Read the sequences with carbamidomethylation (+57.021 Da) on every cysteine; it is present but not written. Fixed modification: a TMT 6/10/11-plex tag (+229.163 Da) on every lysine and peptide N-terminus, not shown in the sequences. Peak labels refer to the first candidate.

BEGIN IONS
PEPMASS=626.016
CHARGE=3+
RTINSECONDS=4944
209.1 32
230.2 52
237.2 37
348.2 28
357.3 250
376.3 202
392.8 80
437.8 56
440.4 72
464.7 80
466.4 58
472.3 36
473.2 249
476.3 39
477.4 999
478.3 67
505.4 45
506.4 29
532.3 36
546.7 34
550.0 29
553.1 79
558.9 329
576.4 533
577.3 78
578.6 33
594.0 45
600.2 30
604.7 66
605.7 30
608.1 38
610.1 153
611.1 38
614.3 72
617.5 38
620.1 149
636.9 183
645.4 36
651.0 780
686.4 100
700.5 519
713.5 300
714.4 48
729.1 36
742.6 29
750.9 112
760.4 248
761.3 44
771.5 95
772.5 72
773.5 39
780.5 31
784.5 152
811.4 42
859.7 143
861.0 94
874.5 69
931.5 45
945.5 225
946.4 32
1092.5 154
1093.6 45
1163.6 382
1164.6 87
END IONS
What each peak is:
* 477.4 = y2
* 651.0 = b10^2+
* 576.4 = y3
* 700.5 = b11^2+
* 1163.6 = b9
* 558.9 = y8^2+
* 713.5 = y4
* 357.3 = y4^2+
* 473.2 = b7^2+
* 760.4 = b5
* 945.5 = b7
* 376.3 = y1
* 1092.5 = b8
* 784.5 = y5
* 620.1 = precursor-H2O^3+
* 750.9 = b12^2+
* 1164.6 = b9 iso1
* 392.8 = y5^2+
* 577.3 = y3 iso1
* 874.5 = b6
* 478.3 = y2 iso1
* 466.4 = y6^2+
* 437.8 = b6^2+
* 714.4 = y4 iso1
* 931.5 = y6
* 1093.6 = b8 iso1
* 761.3 = b5 iso1
* 645.4 = b4
* 532.3 = b3
* 946.4 = b7 iso1
Top hit: TSNLDNAFAHVTK, 99%
Modified residues: only the fixed ones
Chemical formula: C77[13C]8H136N20[15N]2O25
Cleavages seen: 10 of 12
Protein's organism: Homo sapiens
Order taken from the database: T1-N3

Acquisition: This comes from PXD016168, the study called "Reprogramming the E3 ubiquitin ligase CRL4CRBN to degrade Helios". This sample is of Homo sapiens origin. The study develops small-molecule molecular glues that reprogram the CRL4-CRBN E3 ligase to degrade the Treg transcription factor Helios. Global proteomics in Jurkat cells treated with DMSO (triplicate) or 1 µM of compound ALV1 or ALV2 for 4 hours assesses degradation selectivity, with all conditions multiplexed in one TMT 11-plex pool analysed as 24 fractions. Experimental condition: run type: fraction series; strain: Jurkat; material: cells; health: T-cell acute lymphoblastic leukemia cell line; time: 4 hours; tmt channels: vehicle (DMSO) x3, ALV1 1 µM, ALV2 1 µM; fraction: 7. Peptides were generated by digestion with trypsin. Acquisition: CID on Orbitrap Fusion Lumos. The fragment scans are low resolution (about ±0.5 m/z).